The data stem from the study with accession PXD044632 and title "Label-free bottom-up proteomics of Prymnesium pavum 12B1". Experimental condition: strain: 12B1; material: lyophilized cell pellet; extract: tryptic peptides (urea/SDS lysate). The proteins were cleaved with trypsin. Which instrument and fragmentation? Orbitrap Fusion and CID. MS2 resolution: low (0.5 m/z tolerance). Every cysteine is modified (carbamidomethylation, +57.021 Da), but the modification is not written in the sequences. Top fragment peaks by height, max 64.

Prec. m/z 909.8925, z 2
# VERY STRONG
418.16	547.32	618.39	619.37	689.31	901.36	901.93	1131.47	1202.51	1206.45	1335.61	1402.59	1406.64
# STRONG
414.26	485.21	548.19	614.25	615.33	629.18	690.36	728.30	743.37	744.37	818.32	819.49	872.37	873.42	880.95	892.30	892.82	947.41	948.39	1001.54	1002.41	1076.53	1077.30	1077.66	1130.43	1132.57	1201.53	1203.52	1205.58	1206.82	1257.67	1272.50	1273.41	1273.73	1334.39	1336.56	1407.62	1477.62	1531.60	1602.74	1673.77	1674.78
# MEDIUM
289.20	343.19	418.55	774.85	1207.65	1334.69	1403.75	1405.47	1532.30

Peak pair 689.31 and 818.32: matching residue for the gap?
Gap 129.01: glutamate (E), residue mass 129.04.

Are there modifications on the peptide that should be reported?
Modifications to report: none.

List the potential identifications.
#1 AAEAAAEEEEEAAEEAAK | secure

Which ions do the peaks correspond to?
618.39 -> y6, 547.32 -> y5, 418.16 -> y4, 689.31 -> y7, 743.37 -> b8, 1076.53 -> y10, 818.32 -> y8, 1205.58 -> y11, 947.41 -> y9, 614.25 -> b7, 1201.53 -> b12, 1130.43 -> b11, 485.21 -> b6, 1001.54 -> b10, 1272.50 -> b13, 872.37 -> b9, 548.19 -> y5 13C, 414.26 -> b5, 1273.41 -> b13 13C, 289.20 -> y3, 343.19 -> b4, 1334.69 -> y12

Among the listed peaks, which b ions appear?
b4, b5, b6, b7, b8, b9, b10, b11, b12 and b13.

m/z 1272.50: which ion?
You are looking at b13 at m/z 1272.50, which corresponds to the first 13 residues (AAEAAAEEEEEAA), charge 1+.